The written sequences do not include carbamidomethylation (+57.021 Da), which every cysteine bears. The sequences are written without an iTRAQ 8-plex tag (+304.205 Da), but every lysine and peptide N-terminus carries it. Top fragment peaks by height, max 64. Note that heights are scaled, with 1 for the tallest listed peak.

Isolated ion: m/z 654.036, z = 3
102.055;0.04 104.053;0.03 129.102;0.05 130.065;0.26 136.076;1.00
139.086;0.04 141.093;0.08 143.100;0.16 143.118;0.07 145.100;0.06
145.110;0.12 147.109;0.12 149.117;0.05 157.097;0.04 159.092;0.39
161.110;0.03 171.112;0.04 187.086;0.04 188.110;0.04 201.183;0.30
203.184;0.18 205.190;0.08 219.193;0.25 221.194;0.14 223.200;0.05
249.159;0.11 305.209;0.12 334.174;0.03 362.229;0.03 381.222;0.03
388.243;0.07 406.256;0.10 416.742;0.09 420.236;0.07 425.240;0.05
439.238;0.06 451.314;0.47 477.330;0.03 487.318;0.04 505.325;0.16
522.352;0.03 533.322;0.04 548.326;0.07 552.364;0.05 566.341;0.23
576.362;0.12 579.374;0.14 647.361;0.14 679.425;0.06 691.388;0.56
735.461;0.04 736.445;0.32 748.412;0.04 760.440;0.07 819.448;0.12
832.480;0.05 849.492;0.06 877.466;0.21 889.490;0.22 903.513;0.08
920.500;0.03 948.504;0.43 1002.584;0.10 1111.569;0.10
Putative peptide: TVADWAYIGIDK
Estimated confidence: secure, 99%
Close rivals: none found
Mods: only the fixed ones
Molecular formula: C77[13C]14H142N20[15N]2O25
Explained intensity: 54%
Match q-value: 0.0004
Neutral mass: 1959.086 Da
Peak annotations:
  136.076 Imm-Y
  143.118 internal VA-CO
  159.092 Imm-W
  171.112 internal VA
  305.209 whole tag
  334.174 internal YIG
  406.256 b1
  451.314 y1
  477.330 a2
  487.318 b2-H2O
  505.325 b2
  548.326 y2-H2O
  566.341 y2
  576.362 b3
  679.425 y3
  691.388 b4
  736.445 y4
  877.466 b5
  948.504 b6
  1111.569 b7

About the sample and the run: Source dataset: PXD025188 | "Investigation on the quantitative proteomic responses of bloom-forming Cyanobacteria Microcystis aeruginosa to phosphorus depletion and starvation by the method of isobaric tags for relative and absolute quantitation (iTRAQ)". Sample from Microcystis aeruginosa. The study asks how phosphorus limitation changes the proteome of the bloom-forming cyanobacterium Microcystis aeruginosa FACHB-905 and its microcystin production. Cultures were grown for 7 days at 5.4, 0.054 or 0 mg/L phosphorus, and biological replicates were combined in one 8-plex iTRAQ experiment. The runs are the 15 SCX fractions of that single labelled mixture. Recorded for this sample: strain: FACHB-905; material: cells; medium: BG-11 with varied phosphorus; time: 7 days; mixed conditions: phosphorus 5.4 mg/L (2 replicates), 0.054 mg/L (3 replicates), 0 mg/L (3 replicates); fraction: SCX fraction 5. enzyme=trypsin. Mass spectrometer Q Exactive HF, fragmentation HCD.